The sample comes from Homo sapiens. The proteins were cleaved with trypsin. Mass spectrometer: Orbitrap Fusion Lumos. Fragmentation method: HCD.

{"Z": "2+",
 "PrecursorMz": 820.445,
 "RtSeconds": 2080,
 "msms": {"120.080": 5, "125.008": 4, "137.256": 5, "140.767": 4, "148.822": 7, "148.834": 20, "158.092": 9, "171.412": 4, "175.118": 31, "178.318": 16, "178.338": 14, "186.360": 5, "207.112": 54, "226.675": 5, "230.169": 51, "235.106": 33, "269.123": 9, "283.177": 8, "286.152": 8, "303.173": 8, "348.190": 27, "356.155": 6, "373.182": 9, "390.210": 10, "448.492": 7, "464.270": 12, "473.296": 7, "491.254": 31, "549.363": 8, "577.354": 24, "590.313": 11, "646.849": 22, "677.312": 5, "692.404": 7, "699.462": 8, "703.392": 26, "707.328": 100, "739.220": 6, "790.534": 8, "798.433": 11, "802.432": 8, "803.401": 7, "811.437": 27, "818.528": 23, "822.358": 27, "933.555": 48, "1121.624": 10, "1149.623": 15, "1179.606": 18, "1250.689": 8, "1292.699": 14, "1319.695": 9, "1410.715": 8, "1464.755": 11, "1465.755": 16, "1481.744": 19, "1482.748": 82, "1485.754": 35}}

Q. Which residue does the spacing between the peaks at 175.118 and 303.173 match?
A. Taking the difference yields 128.055, in agreement with glutamine (Q), residue mass 128.059.

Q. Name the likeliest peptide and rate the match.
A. SFLLK(+229.16)DSETSQR
Match confidence: 0.99

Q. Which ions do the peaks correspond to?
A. 175.12 y1, 303.17 y2, 390.21 y3, 491.25 y4, 707.33 y6, 822.36 y7, 1179.61 y8, 590.31 y8 2+, 1292.70 y9, 646.85 y9 2+, 703.39 y10 2+, 235.11 b2, 348.19 b3, 818.53 b5, 933.56 b6, 1149.62 b8, 1250.69 b9, 1465.76 b11, 158.09 y1-NH3, 286.15 y2-NH3, 373.18 y3-NH3, 1319.70 b10-H2O, 207.11 a2, 790.53 a5, 811.44 precursor-H2O 2+, 120.08 imm F, 230.17 whole tag

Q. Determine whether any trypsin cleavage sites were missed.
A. 1 skipped, after K5.

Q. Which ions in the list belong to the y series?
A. y1, y2, y3, y4, y6, y7, y8, y9 and y10.

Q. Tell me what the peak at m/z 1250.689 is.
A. For m/z 1250.689, the assignment is b9: the first 9 residues (SFLLKDSET), charge 1+.